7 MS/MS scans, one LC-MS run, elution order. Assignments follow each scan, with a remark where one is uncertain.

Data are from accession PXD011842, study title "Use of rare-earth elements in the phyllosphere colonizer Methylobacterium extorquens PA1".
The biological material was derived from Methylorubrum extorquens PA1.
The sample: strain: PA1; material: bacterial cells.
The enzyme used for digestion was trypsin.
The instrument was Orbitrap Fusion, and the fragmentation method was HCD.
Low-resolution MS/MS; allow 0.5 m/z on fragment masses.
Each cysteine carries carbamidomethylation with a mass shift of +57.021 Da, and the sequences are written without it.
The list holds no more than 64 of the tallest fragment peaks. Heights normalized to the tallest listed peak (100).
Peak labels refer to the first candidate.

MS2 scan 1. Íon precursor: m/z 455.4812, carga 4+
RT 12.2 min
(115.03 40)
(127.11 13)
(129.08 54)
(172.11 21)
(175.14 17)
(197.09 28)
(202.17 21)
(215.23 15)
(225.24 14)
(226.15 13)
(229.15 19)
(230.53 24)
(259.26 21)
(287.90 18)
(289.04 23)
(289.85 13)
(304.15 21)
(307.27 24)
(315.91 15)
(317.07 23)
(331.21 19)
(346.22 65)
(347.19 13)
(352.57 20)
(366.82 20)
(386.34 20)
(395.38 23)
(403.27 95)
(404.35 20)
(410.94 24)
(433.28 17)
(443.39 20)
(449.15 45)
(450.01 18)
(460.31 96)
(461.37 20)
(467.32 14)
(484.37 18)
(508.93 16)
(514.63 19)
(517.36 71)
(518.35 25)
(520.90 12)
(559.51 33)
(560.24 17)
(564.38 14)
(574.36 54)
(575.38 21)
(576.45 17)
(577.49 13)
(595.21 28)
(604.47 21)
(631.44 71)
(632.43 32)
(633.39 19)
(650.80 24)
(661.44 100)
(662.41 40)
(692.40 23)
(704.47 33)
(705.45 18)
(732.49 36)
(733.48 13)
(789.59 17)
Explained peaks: nothing assigned
Putative peptide: unidentified

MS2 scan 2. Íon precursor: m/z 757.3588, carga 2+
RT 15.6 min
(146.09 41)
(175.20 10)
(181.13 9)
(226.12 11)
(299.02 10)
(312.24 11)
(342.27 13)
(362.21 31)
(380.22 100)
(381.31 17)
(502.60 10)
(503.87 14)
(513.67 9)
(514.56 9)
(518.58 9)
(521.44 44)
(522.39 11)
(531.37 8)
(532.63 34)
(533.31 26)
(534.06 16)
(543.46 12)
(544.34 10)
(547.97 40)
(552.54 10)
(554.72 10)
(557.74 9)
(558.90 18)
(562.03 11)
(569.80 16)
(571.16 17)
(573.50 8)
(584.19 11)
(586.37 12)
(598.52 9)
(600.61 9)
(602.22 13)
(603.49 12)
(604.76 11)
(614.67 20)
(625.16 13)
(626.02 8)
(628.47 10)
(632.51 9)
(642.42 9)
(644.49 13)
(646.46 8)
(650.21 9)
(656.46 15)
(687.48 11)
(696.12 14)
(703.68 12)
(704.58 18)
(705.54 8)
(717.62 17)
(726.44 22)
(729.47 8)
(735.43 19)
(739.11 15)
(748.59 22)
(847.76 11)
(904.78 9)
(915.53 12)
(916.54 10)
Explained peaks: nothing assigned
Putative peptide: unknown

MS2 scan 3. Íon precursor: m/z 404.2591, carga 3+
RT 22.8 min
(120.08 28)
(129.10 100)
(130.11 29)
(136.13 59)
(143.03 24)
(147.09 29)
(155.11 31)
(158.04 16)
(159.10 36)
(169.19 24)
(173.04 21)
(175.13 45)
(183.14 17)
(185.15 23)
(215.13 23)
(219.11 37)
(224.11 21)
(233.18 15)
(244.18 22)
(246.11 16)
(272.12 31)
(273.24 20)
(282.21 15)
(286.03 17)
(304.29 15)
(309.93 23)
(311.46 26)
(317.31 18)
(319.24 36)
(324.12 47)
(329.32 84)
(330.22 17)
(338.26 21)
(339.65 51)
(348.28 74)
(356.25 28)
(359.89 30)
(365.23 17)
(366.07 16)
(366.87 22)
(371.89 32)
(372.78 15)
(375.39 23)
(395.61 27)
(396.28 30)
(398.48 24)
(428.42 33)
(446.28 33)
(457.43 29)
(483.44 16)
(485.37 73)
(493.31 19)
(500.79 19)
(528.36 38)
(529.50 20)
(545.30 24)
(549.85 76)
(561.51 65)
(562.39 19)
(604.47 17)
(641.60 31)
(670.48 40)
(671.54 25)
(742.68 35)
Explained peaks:
175.13  y1
329.32  y3
457.43  y4
528.36  y5
641.60  y6
742.68  y7
371.89  y7^2
428.42  y8^2
356.25  b4
338.26  b4-H2O
286.03  b6^2 or y8^3
398.48  precursor-H2O^3
Putative peptide: IGGKLTLAKPGR
Confidence: leaning

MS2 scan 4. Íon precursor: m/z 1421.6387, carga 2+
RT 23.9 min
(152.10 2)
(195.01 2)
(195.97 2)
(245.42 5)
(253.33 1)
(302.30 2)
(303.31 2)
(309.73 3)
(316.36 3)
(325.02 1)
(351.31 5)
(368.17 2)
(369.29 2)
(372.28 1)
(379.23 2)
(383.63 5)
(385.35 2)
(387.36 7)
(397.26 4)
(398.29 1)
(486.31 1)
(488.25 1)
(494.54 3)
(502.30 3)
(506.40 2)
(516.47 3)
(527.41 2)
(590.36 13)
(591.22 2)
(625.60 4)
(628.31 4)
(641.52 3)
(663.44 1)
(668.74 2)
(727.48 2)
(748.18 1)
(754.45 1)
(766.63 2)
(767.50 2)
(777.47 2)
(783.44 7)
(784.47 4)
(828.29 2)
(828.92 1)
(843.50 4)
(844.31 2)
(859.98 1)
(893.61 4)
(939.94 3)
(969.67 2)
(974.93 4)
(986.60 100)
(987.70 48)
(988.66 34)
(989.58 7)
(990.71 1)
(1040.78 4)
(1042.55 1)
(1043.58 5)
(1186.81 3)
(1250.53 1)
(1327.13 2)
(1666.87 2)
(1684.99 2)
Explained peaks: nothing assigned
Putative peptide: no reliable match

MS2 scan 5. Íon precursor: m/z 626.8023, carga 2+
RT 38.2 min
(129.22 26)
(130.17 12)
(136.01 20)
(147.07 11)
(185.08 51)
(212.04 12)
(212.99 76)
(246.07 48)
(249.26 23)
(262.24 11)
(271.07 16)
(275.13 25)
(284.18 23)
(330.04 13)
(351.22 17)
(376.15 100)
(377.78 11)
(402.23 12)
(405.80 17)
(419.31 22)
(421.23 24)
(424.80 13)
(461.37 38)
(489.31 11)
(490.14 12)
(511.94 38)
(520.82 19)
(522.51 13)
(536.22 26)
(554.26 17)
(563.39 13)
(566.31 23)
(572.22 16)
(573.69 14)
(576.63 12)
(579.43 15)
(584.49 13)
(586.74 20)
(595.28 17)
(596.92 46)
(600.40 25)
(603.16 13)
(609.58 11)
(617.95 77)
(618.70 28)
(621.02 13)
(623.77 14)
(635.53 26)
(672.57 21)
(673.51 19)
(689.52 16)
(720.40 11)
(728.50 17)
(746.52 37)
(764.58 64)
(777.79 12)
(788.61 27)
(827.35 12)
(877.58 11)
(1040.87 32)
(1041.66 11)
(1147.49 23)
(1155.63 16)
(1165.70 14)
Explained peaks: nothing assigned
Putative peptide: no peptide assigned

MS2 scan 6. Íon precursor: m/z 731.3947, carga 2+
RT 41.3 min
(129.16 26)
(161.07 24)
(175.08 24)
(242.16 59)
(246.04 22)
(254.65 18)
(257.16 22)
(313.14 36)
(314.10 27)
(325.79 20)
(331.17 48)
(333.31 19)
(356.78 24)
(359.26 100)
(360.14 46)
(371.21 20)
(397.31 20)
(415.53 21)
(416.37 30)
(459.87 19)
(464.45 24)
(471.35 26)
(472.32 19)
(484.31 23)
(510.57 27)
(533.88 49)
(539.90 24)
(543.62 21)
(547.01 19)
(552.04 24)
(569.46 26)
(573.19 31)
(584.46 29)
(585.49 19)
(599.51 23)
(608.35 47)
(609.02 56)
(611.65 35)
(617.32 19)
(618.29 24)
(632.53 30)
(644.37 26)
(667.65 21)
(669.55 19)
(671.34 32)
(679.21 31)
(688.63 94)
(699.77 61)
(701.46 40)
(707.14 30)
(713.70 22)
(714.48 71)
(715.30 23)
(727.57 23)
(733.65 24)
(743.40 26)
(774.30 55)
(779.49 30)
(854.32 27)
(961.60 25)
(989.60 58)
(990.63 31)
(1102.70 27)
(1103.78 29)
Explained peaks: nothing assigned
Putative peptide: no confident match

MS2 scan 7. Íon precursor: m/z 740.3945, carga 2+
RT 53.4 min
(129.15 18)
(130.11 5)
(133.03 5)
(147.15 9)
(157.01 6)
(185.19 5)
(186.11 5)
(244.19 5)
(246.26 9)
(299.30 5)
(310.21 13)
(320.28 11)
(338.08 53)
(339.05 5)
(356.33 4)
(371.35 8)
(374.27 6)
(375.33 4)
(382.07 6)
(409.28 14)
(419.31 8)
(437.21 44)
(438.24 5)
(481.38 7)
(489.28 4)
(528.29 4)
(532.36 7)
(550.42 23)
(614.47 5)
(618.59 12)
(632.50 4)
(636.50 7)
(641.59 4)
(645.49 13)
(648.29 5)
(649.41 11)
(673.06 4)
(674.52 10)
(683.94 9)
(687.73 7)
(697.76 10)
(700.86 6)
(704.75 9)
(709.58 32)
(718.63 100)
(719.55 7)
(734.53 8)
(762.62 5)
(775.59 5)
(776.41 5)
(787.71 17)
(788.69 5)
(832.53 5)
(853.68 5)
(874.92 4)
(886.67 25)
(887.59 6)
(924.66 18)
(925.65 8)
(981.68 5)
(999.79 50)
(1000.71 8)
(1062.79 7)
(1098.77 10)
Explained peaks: nothing assigned
Putative peptide: no confident match